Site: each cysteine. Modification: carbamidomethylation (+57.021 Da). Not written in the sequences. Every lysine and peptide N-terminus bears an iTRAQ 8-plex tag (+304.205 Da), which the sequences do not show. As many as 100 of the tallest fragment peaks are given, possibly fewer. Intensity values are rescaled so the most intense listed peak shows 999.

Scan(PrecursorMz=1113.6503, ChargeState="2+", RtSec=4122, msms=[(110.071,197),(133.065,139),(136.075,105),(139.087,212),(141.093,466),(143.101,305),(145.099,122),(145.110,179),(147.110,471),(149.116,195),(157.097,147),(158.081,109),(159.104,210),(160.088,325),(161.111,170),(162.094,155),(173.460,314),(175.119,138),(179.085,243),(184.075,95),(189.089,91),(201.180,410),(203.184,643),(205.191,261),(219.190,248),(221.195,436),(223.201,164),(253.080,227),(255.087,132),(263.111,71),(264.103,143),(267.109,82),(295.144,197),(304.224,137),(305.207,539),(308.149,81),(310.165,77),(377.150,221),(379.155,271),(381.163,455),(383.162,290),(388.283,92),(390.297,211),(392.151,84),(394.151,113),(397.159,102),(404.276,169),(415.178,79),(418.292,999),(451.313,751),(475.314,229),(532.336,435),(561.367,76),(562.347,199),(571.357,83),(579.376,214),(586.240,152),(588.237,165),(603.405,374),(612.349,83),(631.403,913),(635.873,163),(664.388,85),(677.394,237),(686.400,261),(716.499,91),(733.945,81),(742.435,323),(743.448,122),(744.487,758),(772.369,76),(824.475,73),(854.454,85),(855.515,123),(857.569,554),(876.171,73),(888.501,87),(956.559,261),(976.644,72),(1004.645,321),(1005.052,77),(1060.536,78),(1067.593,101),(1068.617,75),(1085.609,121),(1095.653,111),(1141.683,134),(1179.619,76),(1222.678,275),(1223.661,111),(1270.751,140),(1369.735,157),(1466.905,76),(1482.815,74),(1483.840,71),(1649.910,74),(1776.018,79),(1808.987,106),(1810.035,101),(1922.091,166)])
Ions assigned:
H immonium: 110.071
Y immonium: 136.075
internal GV: 157.097
internal HE: 267.109
a1: 390.297
b1: 418.292
y1: 451.313
b2: 475.314
b3: 532.336
y2-17: 562.347
b8^2: 571.357
y2: 579.376
a4: 603.405
b4: 631.403
b9^2: 635.873
b10-18^2: 677.394
b10^2: 686.400
b11-18^2: 733.945
y3: 742.435
b5: 744.487
b12^2: 824.475
y4: 855.515
b6: 857.569
b13^2: 888.501
y5: 956.559
a7: 976.644
b7: 1004.645
y6-18: 1067.593
y6: 1085.609
b8: 1141.683
y7: 1222.678
b9: 1270.751
y8: 1369.735
y9: 1482.815
b13: 1776.018
y13: 1808.987
What it could be: {"IGGVILFHETLYQK": 0.99}
Molecular formula: C91[13C]14H168N24[15N]2O26
Mass error: -7.8 ppm
Bond coverage: 13 of 13
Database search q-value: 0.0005
Termini: one end was not made by the enzyme
Stretches of unproven order: none

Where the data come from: Material from Sus scrofa domesticus was analysed. The sample: run type: fraction series; strain: Duroc x Landrace x Large White crossbred; material: longissimus dorsi skeletal muscle; multiplexed diets: control (1.31% lysine), lysine deficiency (0.83% lysine), lysine rescue, pooled reference; fraction: 10. Proteolytic enzyme: trypsin. Data were collected with HCD fragmentation on Orbitrap Fusion.